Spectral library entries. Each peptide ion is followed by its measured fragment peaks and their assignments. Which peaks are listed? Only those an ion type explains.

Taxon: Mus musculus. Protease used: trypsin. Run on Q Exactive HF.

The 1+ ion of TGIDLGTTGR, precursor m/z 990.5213
[
  112.088 = 3 "immonium R-17"
  159.076 = 5 "b2"
  171.113 = 2 "internal-GI"
  175.120 = 17 "y1"
  232.140 = 2 "y2"
  272.161 = 3 "b3"
  286.142 = 2 "internal-GID"
  387.190 = 15 "b4"
  474.229 = 3 "y5-17"
  491.258 = 3 "y5"
  586.336 = 7 "y6-18"
  587.318 = 8 "y6-17"
  604.342 = 100 "y6"
  702.345 = 3 "y7-17"
  972.505 = 15 "precursor-18"
  973.494 = 4 "precursor-17"
]
Confidence: 0.99

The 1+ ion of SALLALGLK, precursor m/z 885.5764
[
  129.103 = 23 "y1-18"
  147.113 = 33 "y1"
  159.077 = 16 "b2"
  242.150 = 20 "internal-ALG"
  260.197 = 14 "y2"
  272.160 = 100 "b3"
  284.196 = 8 "internal-LGL"
  298.213 = 18 "internal-ALL"
  317.218 = 55 "y3"
  355.234 = 13 "internal-LALG"
  357.251 = 9 "a4"
  367.235 = 23 "b4-18"
  369.252 = 7 "internal-ALLA"
  385.244 = 39 "b4"
  428.286 = 23 "a5"
  430.303 = 63 "y4"
  438.271 = 29 "b5-18"
  456.281 = 50 "b5"
  501.340 = 39 "y5"
  608.373 = 15 "b7-18"
  614.424 = 13 "y6"
]
Confidence: 0.99

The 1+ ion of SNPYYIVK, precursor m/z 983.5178
[
  129.102 = 19 "y1-18"
  136.076 = 16 "immonium Y"
  147.112 = 13 "y1"
  202.083 = 35 "b2"
  246.182 = 12 "y2"
  299.135 = 23 "b3"
  359.265 = 11 "y3"
  375.168 = 4 "internal-NPY"
  424.187 = 100 "internal-PYY"
  434.203 = 25 "a4"
  444.190 = 14 "b4-18"
  445.173 = 18 "b4-17"
  462.199 = 23 "b4"
  522.330 = 10 "y4"
  537.271 = 16 "internal-PYYI"
  607.251 = 10 "b5-18"
  608.236 = 14 "b5-17"
  625.265 = 10 "b5"
  782.448 = 3 "y6"
]
Confidence: 0.99

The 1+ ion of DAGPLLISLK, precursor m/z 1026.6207
[
  129.103 = 28 "y1-18"
  147.113 = 43 "y1"
  226.119 = 25 "internal-AGP"
  260.197 = 17 "y2"
  268.165 = 57 "internal-GPL"
  324.229 = 51 "internal-PLL"
  339.203 = 43 "internal-AGPL"
  341.147 = 40 "b4"
  347.230 = 84 "y3"
  381.247 = 29 "internal-GPLL"
  436.220 = 36 "b5-18"
  454.230 = 100 "b5"
  460.314 = 72 "y4"
  539.321 = 64 "a6"
  549.306 = 40 "b6-18"
  567.314 = 78 "b6"
  573.395 = 34 "y5"
  783.537 = 10 "y7"
  840.551 = 8 "y8"
  911.600 = 8 "y9"
]
Confidence: 0.99

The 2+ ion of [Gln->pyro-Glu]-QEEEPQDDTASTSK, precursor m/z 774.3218
[
  102.055 = 36 "immonium E"
  226.119 = 24 "internal-PQ"
  234.143 = 13 "y2"
  241.081 = 100 "b2"
  259.092 = 16 "internal-EE"
  335.195 = 12 "y3"
  370.124 = 14 "b3"
  422.226 = 16 "y4"
  525.244 = 14 "y10^2+"
  594.310 = 16 "y6"
  824.367 = 49 "y8"
  1049.478 = 35 "y10"
]
Confidence: 0.99